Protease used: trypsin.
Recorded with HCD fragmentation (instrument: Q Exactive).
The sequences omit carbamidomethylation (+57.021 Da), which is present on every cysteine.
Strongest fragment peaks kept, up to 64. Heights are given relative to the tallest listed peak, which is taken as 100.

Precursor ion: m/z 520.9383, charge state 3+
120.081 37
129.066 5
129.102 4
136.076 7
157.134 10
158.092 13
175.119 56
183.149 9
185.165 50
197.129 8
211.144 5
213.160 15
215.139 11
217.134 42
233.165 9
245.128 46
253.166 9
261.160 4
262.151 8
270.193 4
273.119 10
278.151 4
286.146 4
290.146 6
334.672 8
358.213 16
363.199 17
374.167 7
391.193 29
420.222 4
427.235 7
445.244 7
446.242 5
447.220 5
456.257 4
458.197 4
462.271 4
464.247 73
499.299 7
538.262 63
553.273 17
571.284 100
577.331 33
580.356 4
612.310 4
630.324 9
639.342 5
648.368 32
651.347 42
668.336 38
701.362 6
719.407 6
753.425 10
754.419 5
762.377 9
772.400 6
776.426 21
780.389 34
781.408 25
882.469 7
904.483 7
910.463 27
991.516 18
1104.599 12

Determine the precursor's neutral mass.
From (m/z − 1.00728) × 3 we get 1559.793 Da.

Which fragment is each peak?
175.119 is y1 +R, 290.146 is y2 +D, 391.193 is y3 +T, 538.262 is y4 +F, 651.347 is y5 +I, 780.389 is y6 +E, 270.193 is b2 +IR, 456.257 is b4 +EG, 571.284 is b5 +D, 286.146 is b5++, 668.336 is b6 +P, 334.672 is b6++, 910.463 is b8 +LE, 158.092 is y1-NH3, 273.119 is y2-NH3, 374.167 is y3-NH3, 762.377 is y6-H2O, 253.166 is b2-NH3, 447.220 is b8-NH3++, 882.469 is a8, 183.149 is internal-PL-CO, 211.144 is internal-PL, 233.165 is internal-IF-CO, 261.160 is internal-IF, 458.197 is internal-REGD, 120.081 is Imm-F

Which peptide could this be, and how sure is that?
IREGDPLEIFTDR
How sure: 0.99